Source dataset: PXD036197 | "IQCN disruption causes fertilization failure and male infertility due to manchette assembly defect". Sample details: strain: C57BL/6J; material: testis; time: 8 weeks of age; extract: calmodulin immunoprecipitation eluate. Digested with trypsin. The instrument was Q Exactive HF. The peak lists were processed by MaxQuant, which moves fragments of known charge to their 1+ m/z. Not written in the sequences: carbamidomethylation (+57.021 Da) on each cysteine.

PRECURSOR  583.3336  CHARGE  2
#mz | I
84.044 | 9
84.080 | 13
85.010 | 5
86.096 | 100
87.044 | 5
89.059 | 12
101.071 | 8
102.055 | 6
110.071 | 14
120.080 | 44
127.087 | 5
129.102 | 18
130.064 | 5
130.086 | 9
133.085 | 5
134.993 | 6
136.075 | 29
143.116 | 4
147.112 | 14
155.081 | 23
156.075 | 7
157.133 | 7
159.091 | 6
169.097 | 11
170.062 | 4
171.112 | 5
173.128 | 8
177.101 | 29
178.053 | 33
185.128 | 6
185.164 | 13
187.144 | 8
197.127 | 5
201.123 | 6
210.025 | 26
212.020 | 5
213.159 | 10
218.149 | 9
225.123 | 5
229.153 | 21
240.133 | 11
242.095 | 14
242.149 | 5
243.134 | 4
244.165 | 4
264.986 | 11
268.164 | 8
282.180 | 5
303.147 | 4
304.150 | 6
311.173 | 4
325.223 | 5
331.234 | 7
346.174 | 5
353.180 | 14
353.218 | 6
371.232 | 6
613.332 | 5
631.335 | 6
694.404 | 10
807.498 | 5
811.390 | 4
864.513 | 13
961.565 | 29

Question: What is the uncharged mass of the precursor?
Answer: Take the m/z, subtract 1.00728, multiply what remains by 2, and you get 1164.653 Da.

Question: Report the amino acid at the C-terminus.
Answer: K, lysine.

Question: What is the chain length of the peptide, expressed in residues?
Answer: 11 amino acid residues.

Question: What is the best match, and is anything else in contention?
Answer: GFPGIYTVLAK - 99%

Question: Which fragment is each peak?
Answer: y1 (147.112) | y2 (218.149) | y3 (331.234) | y6 (694.404) | y7 (807.498) | y8 (864.513) | y9 (961.565) | y1-H2O (129.102) | y1-NH3 (130.086) | y2-NH3 (201.123) | a2 (177.101) | int PG-CO (127.087) | int GI-CO (143.116) | int PG (155.081) | int LA-CO (157.133) | int GI (171.112) | int LA (185.128) | int VL-CO (185.164) | int VL (213.159) | int PGI (268.164) | imm. K-NH3 (84.080) | imm. L/I (86.096) | imm. F (120.080) | imm. Y (136.075)

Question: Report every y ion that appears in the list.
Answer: y1, y2, y3, y6, y7, y8 and y9.

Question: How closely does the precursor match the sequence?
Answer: The calculated m/z equals 583.3344; accordingly, the error equals -1.4 ppm.

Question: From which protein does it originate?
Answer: Serine protease 55 (Prss55, Q14BX2), residues 246 to 256.